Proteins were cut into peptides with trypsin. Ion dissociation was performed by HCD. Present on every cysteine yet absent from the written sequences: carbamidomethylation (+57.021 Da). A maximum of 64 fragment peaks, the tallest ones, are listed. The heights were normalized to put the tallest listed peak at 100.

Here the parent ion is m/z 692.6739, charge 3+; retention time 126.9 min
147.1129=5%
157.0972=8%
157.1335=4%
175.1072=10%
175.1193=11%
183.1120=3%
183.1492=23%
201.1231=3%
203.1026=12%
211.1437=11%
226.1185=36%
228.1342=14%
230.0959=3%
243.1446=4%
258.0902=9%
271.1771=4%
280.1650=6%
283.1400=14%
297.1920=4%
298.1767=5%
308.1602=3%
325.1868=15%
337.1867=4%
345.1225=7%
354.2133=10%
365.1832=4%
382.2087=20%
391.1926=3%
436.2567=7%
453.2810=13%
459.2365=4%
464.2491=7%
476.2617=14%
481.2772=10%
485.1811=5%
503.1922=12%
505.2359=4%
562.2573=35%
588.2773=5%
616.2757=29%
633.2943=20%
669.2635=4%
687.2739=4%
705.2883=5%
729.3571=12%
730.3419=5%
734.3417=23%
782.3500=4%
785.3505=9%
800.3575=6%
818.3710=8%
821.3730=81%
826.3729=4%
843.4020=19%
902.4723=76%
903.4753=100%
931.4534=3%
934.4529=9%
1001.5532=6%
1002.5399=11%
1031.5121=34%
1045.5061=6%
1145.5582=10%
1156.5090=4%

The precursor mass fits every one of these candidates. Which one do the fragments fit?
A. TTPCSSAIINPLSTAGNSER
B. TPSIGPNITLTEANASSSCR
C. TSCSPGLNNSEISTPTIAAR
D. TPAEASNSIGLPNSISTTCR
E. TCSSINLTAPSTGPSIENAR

Answer: A (TTPCSSAIINPLSTAGNSER). Totals of matched b and y ions: 15 for A, 1 for B, 1 for C, 1 for D and 3 for E.

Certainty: almost certain
Peak annotations: 175.1193 (y1), 391.1926 (y3), 505.2359 (y4), 562.2573 (y5), 633.2943 (y6), 734.3417 (y7), 821.3730 (y8), 934.4529 (y9), 1031.5121 (y10), 1145.5582 (y11), 203.1026 (b2), 705.2883 (b7), 818.3710 (b8), 931.4534 (b9), 1045.5061 (b10), 687.2739 (b7-H2O), 800.3575 (b8-H2O), 175.1072 (a2), 280.1650 (PLS-H2O internal), 298.1767 (PLS internal), 325.1868 (INP internal), 345.1225 (PCS internal), 503.1922 (PCSSA internal), 616.2757 (PCSSAI internal)